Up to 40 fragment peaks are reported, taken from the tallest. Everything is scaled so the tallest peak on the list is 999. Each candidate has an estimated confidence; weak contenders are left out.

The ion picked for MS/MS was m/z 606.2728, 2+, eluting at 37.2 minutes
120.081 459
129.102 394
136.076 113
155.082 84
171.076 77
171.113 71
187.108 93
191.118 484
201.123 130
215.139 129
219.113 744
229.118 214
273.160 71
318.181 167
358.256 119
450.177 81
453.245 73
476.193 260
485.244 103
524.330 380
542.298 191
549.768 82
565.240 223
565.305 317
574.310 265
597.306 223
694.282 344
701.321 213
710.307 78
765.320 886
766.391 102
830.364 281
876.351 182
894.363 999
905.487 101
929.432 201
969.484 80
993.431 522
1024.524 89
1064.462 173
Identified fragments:
565.24,y4
694.28,y5
765.32,y6
894.36,y7
993.43,y8
1064.46,y9
219.11,b2
318.18,b3
701.32,y6-CH4SO
830.36,y7-CH4SO
876.35,y7-H2O
929.43,y8-CH4SO
191.12,a2
171.11,AV internal
201.12,VE-CO internal
229.12,VE internal
120.08,immonium F
Proposed sequence: FAVEAENREM(ox) (prob. 99%)
Modifications: oxidation on M10
Calculated monoisotopic mass: 1210.5288 Da
Precursor error: +1.8 ppm
Share of listed intensity explained: 64%
Bonds covered: 6 of 9
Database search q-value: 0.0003
From protein: 3'-5' RNA helicase YTHDC2 (YTHDC2, Q9H6S0)
Residues: 154-163
Organism: Homo sapiens

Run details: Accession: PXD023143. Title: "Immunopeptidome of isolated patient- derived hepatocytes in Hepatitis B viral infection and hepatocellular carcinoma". Origin (species): Homo sapiens. Sample details: extract: HLA-I bound peptides (immunoprecipitation). Protease digestion: not performed. Tandem mass spectra were obtained on Orbitrap Fusion Lumos by means of HCD fragmentation.